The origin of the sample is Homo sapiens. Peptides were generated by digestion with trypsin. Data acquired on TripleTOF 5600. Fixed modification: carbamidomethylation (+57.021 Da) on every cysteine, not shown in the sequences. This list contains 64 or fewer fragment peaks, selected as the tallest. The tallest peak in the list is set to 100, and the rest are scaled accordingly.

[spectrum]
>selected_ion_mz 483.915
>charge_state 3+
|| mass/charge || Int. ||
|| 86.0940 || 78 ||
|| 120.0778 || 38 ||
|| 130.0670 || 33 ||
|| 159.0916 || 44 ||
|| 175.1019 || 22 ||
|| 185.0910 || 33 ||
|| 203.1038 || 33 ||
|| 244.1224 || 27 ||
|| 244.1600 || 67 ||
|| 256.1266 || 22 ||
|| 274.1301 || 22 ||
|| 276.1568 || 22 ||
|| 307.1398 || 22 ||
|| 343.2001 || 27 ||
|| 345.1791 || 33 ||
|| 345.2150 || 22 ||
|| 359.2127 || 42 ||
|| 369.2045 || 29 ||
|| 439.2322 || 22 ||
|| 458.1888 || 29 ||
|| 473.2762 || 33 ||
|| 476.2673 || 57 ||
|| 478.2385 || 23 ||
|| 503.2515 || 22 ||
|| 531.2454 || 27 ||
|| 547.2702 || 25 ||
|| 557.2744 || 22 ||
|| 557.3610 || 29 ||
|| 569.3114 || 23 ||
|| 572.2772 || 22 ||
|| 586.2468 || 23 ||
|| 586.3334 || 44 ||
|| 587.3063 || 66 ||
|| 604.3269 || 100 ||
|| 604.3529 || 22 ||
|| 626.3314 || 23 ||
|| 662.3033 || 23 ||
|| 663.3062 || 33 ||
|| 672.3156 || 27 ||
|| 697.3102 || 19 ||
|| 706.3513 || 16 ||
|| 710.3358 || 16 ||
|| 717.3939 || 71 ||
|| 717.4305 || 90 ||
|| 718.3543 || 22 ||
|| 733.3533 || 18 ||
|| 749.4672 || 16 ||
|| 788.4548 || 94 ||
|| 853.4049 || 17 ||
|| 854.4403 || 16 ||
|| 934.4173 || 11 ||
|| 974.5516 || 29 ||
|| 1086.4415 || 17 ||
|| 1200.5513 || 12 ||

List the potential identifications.
TTAAMWALQTVEK (almost certain, 99%)

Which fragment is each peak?
y7+ (788.4548); y5-NH3+ (587.3063); W immonium (159.0916); y6++ (359.2127); y2-NH3++ (130.0670); b2-H2O+ (185.0910); b2+ (203.1038); b4+ (345.1791); internal-LQT (343.2001); b6+ (662.3033); y2+ (276.1568)

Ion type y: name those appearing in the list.
y2, y6 and y7.

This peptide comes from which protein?
Transmembrane protein 205 (TMEM205, Q6UW68), residues 110 to 122.